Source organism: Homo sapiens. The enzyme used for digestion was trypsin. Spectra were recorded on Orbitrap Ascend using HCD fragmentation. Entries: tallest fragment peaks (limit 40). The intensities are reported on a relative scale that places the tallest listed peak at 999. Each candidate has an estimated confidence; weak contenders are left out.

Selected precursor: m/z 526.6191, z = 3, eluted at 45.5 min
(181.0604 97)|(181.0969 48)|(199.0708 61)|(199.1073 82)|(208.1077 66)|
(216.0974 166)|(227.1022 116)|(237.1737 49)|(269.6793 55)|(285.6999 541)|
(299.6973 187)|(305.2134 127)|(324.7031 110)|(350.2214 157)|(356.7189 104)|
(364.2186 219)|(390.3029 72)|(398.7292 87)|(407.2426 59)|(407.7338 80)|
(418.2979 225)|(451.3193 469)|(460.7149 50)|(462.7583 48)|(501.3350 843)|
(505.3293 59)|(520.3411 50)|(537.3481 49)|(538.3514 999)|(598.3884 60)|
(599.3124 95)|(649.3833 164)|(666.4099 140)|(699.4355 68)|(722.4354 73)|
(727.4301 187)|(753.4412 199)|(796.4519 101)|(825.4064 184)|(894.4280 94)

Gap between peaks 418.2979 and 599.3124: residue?
gap=181.0145; residue=threonine (T) with phosphorylation; residue mass=181.0140

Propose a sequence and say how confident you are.
- [TMTpro]-LT[Phospho]PESQSK[TMTpro] (99%)

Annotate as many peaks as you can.
int(PE-CO) at 199.1073; int(SQ) at 216.0974; int(PE) at 227.1022; y2++ at 269.6793; cleaved tag at 305.2134; y3-H2O++ at 324.7031; a1+ at 390.3029; b1+ at 418.2979; y1+ at 451.3193; b2-H3PO4+ at 501.3350; y2-H2O+ at 520.3411; y2+ at 538.3514; b3-H3PO4+ at 598.3884; b2+ at 599.3124; y3-NH3+ at 649.3833; y3+ at 666.4099; b4-H3PO4+ at 727.4301; y4+ at 753.4412; b4+ at 825.4064; b5-H2O+ at 894.4280